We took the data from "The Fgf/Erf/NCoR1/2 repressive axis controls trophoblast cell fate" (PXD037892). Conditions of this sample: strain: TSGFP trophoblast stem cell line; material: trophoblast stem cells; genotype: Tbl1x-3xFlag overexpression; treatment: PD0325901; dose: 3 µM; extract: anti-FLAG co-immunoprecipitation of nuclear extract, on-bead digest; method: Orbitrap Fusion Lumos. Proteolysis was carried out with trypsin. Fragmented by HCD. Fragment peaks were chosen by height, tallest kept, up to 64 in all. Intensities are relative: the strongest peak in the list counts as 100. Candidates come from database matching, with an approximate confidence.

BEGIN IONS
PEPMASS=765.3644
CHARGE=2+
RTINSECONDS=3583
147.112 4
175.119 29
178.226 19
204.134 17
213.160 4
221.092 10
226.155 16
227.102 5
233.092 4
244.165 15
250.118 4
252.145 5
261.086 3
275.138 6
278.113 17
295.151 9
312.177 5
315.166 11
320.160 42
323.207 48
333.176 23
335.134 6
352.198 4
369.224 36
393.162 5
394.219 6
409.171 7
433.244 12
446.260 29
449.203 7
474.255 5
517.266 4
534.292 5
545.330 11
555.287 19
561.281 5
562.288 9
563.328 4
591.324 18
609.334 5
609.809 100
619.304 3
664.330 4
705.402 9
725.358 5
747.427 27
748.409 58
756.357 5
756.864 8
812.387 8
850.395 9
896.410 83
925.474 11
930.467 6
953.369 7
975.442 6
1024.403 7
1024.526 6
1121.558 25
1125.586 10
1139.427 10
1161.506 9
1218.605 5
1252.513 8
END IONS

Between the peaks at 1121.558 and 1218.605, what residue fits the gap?
Gap: 97.047 | Match: proline (P) | Residue mass: 97.053

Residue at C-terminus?
R (arginine).

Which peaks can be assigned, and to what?
175.119 [y1 +R]; 369.224 [y3 +PP]; 555.287 [y5 +GE]; 896.410 [y8 +PED]; 1121.558 [y10 +PK]; 561.281 [y10^2]; 1218.605 [y11 +P]; 609.809 [y11^2]; 409.171 [b4]; 975.442 [b9]; 1161.506 [b11 +GE]; 352.198 [y3-17]; 756.357 [prec-18^2]; 323.207 [int PPK]; 664.330 [int PPKPED]; 756.864 [prec-18^2 13C]

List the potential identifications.
[Gln->pyro-Glu]-QAEPPKPEDGEPPR
How sure: very high, 99%
Alternative assignments: nothing close